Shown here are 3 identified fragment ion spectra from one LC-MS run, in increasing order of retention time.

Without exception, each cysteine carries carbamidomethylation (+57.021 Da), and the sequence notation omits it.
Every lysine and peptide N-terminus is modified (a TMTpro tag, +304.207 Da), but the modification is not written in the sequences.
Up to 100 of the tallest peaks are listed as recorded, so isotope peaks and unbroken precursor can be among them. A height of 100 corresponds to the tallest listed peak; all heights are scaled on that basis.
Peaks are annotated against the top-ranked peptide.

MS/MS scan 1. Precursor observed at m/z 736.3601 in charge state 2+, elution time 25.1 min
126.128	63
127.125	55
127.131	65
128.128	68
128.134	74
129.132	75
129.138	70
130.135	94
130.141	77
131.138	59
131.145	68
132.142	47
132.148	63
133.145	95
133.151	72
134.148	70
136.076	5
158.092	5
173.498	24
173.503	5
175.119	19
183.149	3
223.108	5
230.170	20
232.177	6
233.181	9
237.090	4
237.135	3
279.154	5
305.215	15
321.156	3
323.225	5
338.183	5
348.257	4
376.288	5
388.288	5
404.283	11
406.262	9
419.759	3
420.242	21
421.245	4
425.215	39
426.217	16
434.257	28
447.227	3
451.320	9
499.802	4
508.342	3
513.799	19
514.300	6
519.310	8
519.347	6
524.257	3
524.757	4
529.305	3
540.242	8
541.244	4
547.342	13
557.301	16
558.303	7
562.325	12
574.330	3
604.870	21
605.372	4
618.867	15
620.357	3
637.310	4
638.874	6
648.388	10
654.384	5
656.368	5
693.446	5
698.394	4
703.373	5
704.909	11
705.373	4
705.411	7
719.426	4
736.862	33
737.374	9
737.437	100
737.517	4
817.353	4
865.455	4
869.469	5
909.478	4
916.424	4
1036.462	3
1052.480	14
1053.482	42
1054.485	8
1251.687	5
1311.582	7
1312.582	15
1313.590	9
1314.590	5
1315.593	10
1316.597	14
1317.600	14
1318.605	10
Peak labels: 175.12 (y1 +R), 338.18 (y2 +Y), 425.22 (y3 +S), 540.24 (y4 +D), 1052.48 (y8), 420.24 (b1 +D), 557.30 (b2 +H), 656.37 (b3 +V), 524.26 (b6++ +FED), 158.09 (y1-NH3), 321.16 (y2-NH3), 529.31 (a2), 136.08 (imm. Y), 305.22 (cleaved tag), 126.13 (reporter), 127.13 (reporter), 127.13 (reporter), 128.13 (reporter), 128.13 (reporter), 129.13 (reporter), 129.14 (reporter), 130.14 (reporter), 130.14 (reporter), 131.14 (reporter), 131.15 (reporter), 132.14 (reporter), 132.15 (reporter), 133.15 (reporter), 133.15 (reporter), 134.15 (reporter), 421.25 (b1 13C), 426.22 (y3 13C), 524.76 (b6++ 13C), 541.24 (y4 13C), 558.30 (b2 13C)
Candidate: DHVFEDSYR
Estimated confidence: 0.99
Lower-ranked matches: none
Mass error: -0.5 ppm; Share of listed intensity explained: 67%

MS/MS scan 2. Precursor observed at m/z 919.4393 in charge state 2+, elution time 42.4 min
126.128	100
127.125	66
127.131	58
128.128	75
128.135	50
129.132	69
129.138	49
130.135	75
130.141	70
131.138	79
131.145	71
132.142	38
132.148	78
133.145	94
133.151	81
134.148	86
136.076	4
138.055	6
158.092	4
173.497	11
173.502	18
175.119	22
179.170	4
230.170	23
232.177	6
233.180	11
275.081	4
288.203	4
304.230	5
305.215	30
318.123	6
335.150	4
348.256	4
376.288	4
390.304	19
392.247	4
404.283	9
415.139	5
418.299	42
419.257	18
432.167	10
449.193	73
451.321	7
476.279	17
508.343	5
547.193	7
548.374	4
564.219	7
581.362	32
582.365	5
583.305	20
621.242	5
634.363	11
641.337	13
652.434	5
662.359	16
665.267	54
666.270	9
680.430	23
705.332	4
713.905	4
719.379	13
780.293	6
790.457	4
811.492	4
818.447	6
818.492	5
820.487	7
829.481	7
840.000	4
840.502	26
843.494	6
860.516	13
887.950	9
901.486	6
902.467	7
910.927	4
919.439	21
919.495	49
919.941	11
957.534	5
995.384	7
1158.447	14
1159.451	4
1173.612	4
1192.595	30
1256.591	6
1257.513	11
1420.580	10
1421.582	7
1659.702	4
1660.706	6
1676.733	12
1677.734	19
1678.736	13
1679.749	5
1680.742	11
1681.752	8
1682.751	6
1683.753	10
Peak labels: 175.12 (y1 +R), 335.15 (y2 +C), 449.19 (y3 +N), 564.22 (y4 +D), 665.27 (y5 +T), 780.29 (y6 +D), 995.38 (y8 +NT), 1158.45 (y9 +Y), 1257.51 (y10 +V), 1420.58 (y11 +Y), 418.30 (b1 +L), 581.36 (b2 +Y), 680.43 (b3 +V), 843.49 (b4 +Y), 957.53 (b5 +N), 1173.61 (b7 +TD), 158.09 (y1-NH3), 318.12 (y2-NH3), 432.17 (y3-NH3), 547.19 (y4-NH3), 390.30 (a1), 652.43 (a3), 910.93 (p-NH3++), 919.44 (p++), 275.08 (internal NC), 136.08 (imm. Y), 305.22 (cleaved tag), 126.13 (reporter), 127.13 (reporter), 127.13 (reporter), 128.13 (reporter), 128.14 (reporter), 129.13 (reporter), 129.14 (reporter), 130.14 (reporter), 130.14 (reporter), 131.14 (reporter), 131.15 (reporter), 132.14 (reporter), 132.15 (reporter), 133.15 (reporter), 133.15 (reporter), 134.15 (reporter), 582.37 (b2 13C), 666.27 (y5 13C), 919.94 (p++ 13C), 1159.45 (y9 13C), 1421.58 (y11 13C)
Candidate: LYVYNTDTDNCR
Estimated confidence: 0.99
Lower-ranked matches: none
Mass error: +0.2 ppm; Share of listed intensity explained: 75%; Protein's organism: Rattus norvegicus

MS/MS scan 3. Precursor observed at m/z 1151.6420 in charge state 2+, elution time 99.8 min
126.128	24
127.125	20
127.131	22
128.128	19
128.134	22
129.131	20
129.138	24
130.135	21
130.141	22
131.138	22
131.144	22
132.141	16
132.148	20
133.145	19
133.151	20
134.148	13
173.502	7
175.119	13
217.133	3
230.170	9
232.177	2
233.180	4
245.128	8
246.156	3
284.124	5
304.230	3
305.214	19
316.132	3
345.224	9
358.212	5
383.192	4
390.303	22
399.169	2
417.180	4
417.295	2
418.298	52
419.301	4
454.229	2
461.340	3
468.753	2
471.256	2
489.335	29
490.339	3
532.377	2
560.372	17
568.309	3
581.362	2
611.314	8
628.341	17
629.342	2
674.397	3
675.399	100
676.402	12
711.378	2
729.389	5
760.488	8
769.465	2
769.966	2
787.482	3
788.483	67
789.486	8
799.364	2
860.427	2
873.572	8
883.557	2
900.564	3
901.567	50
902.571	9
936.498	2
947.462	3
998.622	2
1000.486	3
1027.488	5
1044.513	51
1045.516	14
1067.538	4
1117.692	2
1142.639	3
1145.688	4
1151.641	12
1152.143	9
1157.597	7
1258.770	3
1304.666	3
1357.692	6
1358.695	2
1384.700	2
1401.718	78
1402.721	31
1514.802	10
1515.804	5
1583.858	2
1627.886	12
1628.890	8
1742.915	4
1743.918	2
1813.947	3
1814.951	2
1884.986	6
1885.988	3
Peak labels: 175.12 (y1 +R), 246.16 (y2 +A), 345.22 (y3 +V), 628.34 (y6 +PGE), 729.39 (y7 +T), 860.43 (y8 +M), 947.46 (y9 +S), 1044.51 (y10 +P), 1157.60 (y11 +I), 1304.67 (y12 +F), 1401.72 (y13 +P), 1514.80 (y14 +L), 1627.89 (y15 +L), 1742.92 (y16 +D), 1813.95 (y17 +A), 1884.99 (y18 +A), 418.30 (b1 +L), 489.34 (b2 +A), 560.37 (b3 +A), 675.40 (b4 +D), 788.48 (b5 +L), 901.57 (b6 +L), 998.62 (b7 +P), 1145.69 (b8 +F), 1258.77 (b9 +I), 611.31 (y6-NH3), 711.38 (y7-H2O), 1027.49 (y10-NH3), 1384.70 (y13-NH3), 883.56 (b6-H2O), 390.30 (a1), 461.34 (a2), 532.38 (a3), 760.49 (a5), 873.57 (a6), 1117.69 (a8), 1142.64 (p-H2O++), 1151.64 (p++), 217.13 (internal PF-CO), 245.13 (internal PF), 284.12 (internal PGE), 316.13 (internal PSM), 358.21 (internal LPF), 383.19 (internal PGEV), 417.18 (internal PSMT), 454.23 (internal PGEVA), 305.21 (cleaved tag), 126.13 (reporter), 127.13 (reporter), 127.13 (reporter), 128.13 (reporter), 128.13 (reporter), 129.13 (reporter), 129.14 (reporter), 130.14 (reporter), 130.14 (reporter), 131.14 (reporter), 131.14 (reporter), 132.14 (reporter), 132.15 (reporter), 133.15 (reporter), 133.15 (reporter), 134.15 (reporter), 419.30 (b1 13C), 490.34 (b2 13C), 629.34 (y6 13C), 676.40 (b4 13C), 789.49 (b5 13C), 902.57 (b6 13C), 1045.52 (y10 13C), 1152.14 (p++ 13C), 1402.72 (y13 13C), 1515.80 (y14 13C), 1628.89 (y15 13C), 1743.92 (y16 13C), 1814.95 (y17 13C), 1885.99 (y18 13C)
Candidate: LAADLLPFIPSMTPGEVAR
Estimated confidence: 0.99
Lower-ranked matches: none
Mass error: -1.4 ppm; Share of listed intensity explained: 94%; Protein's organism: Rattus norvegicus

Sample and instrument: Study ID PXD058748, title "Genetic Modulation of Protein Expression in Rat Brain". Sample organism: Rattus norvegicus. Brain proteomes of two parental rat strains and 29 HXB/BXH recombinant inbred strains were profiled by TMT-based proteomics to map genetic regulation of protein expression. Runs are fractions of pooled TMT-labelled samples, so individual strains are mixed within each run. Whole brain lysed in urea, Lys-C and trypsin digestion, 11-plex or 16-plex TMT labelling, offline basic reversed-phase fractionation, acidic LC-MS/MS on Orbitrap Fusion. Digestion enzyme: trypsin. The peptide ions were fragmented by HCD; the mass spectrometer was Orbitrap Fusion.